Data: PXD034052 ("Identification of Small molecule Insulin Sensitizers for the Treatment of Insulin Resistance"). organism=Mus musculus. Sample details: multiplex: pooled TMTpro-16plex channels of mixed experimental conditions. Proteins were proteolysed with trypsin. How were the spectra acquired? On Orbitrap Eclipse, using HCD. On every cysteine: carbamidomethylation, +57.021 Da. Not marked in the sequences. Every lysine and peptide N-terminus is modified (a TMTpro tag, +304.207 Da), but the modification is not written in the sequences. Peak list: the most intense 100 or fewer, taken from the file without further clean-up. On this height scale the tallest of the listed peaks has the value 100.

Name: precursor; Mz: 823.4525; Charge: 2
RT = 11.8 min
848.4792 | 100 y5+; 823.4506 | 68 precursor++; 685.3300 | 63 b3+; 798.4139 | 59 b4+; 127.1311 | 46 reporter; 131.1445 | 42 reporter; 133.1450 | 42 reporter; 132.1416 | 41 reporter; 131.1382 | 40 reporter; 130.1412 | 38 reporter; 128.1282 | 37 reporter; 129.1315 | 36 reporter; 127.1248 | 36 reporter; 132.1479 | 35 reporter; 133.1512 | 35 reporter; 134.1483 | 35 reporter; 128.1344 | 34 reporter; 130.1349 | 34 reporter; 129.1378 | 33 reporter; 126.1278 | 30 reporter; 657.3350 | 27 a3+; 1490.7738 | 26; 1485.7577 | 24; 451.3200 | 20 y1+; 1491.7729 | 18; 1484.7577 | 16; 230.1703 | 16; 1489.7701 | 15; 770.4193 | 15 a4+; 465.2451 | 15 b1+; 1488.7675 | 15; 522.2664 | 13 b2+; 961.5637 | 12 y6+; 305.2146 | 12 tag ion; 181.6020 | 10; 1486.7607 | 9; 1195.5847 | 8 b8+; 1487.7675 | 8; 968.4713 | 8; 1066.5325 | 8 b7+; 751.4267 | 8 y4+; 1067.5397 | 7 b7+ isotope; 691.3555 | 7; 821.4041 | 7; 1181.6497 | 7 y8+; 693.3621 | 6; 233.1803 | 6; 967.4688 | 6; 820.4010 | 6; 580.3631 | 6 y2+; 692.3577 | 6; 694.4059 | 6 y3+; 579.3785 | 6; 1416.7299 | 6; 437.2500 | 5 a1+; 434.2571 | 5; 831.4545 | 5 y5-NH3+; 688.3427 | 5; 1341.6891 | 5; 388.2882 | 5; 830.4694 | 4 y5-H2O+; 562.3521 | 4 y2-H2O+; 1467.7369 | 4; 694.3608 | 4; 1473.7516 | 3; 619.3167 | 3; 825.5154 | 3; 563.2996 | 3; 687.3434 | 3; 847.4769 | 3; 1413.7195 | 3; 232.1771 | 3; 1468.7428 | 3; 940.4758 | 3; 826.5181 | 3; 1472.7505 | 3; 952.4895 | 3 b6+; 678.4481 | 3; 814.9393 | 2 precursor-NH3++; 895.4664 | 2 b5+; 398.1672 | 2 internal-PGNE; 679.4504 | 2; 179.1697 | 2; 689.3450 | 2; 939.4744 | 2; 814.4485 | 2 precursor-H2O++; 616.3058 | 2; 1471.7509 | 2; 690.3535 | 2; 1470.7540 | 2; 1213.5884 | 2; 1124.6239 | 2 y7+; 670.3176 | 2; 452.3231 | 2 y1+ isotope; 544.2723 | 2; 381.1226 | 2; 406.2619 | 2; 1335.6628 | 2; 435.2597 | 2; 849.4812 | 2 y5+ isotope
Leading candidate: CGYLPGNEK (probable, 90%)
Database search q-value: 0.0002
Organism: Mus musculus